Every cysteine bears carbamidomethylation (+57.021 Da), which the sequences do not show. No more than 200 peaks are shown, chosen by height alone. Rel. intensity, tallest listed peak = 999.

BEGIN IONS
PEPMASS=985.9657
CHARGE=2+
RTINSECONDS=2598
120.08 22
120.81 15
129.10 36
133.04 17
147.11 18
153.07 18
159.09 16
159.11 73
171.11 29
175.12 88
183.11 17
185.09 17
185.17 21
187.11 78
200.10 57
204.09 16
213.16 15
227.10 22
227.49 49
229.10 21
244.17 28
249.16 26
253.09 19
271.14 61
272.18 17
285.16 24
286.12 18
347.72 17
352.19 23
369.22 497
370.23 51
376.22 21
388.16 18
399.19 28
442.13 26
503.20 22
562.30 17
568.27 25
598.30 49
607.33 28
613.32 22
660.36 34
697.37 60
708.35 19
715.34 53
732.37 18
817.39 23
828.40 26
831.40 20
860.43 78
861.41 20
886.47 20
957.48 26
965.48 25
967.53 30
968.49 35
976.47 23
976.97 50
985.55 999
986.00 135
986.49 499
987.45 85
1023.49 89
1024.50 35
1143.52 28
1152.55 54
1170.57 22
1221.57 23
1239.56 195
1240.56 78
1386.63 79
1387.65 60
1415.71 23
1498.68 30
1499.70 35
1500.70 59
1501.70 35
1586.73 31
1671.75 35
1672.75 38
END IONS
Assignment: SVLGNNFSEYYVNDPPR (secure, 99%)
PTMs: none | Formula: C88H127N23O29 | Calculated mass: 1969.9170 Da | Precursor error: -0.1 ppm | From protein: GTP cyclohydrolase 1 feedback regulatory protein (GCHFR, Q32L41) | Protein's organism: Bos taurus | Residues the ladder does not order: S1-V2, G4-N5, N13-D14
What each peak is: 120.08 = Imm-F | 159.11 = a2+ | 171.11 = int LG | 175.12 = y1+ | 185.17 = int VL-CO | 187.11 = b2+ | 213.16 = int VL | 272.18 = y2+ | 285.16 = int LGN | 286.12 = int GNN | 352.19 = y3-NH3+ | 369.22 = y3+ | 370.23 = y3+ M+1 | 568.27 = b6-NH3+ | 598.30 = y5+ | 697.37 = y6+ | 715.34 = b7-NH3+ | 732.37 = b7+ | 860.43 = y7+ | 976.97 = precursor-H2O++ | 1023.49 = y8+ | 1024.50 = y8+ M+1 | 1152.55 = y9+ | 1221.57 = y10-H2O+ | 1239.56 = y10+ | 1240.56 = y10+ M+1 | 1386.63 = y11+ | 1500.70 = y12+ | 1501.70 = y12+ M+1 | 1671.75 = y14+ | 1672.75 = y14+ M+1

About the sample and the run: The sample material stems from Bos taurus. The sample: strain: Holstein; material: rumen epithelium. The protease used was trypsin. Note that the data were acquired on Q Exactive HF with HCD fragmentation.